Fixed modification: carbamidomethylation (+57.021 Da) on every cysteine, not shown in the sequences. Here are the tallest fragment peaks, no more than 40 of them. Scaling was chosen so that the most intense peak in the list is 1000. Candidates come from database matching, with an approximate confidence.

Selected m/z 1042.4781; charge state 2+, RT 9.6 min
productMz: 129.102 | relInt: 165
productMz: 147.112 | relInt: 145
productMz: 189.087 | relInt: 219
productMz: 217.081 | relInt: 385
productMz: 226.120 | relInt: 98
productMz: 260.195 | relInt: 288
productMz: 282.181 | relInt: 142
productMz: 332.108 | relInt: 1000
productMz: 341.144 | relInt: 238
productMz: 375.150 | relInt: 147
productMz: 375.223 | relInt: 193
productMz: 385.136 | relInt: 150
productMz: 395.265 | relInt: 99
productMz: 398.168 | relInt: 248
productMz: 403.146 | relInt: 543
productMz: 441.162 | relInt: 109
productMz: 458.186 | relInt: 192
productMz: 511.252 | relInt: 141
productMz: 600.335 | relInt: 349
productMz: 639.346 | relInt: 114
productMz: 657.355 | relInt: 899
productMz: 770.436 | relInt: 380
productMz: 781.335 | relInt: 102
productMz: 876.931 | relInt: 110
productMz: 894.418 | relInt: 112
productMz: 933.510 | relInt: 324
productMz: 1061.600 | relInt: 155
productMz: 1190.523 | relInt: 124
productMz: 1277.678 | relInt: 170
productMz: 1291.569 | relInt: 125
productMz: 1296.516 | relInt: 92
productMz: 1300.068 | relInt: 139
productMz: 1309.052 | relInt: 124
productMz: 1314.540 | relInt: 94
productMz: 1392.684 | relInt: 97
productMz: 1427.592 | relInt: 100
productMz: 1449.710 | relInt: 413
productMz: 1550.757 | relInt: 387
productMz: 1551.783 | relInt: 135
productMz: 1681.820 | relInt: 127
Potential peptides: {"SEDAMTGDTDKYLGPQDLK": "99%"}
Mods: none
Elemental formula: C87H138N22O35S
Cleavages seen: 15 of 18
Peak labels: y1 = 147.11, y2 = 260.20, y3 = 375.22, y5 = 600.34, y6 = 657.36, y7 = 770.44, y8 = 933.51, y9 = 1061.60, y11 = 1277.68, y11²⁺ = 639.35, y12 = 1392.68, y13 = 1449.71, y14 = 1550.76, y15 = 1681.82, y16²⁺ = 876.93, b2 = 217.08, b3 = 332.11, b4 = 403.15, b12 = 1314.54, b13 = 1427.59, y1-H2O = 129.10, b4-H2O = 385.14, b12-H2O = 1296.52, a2 = 189.09, a4 = 375.15, int(PQ) = 226.12, int(PQD) = 341.14, int(GPQD) = 398.17

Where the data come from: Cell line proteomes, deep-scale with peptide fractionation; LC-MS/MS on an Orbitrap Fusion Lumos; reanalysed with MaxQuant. Peptides were produced with trypsin as the protease. Spectra were acquired on Orbitrap Fusion Lumos.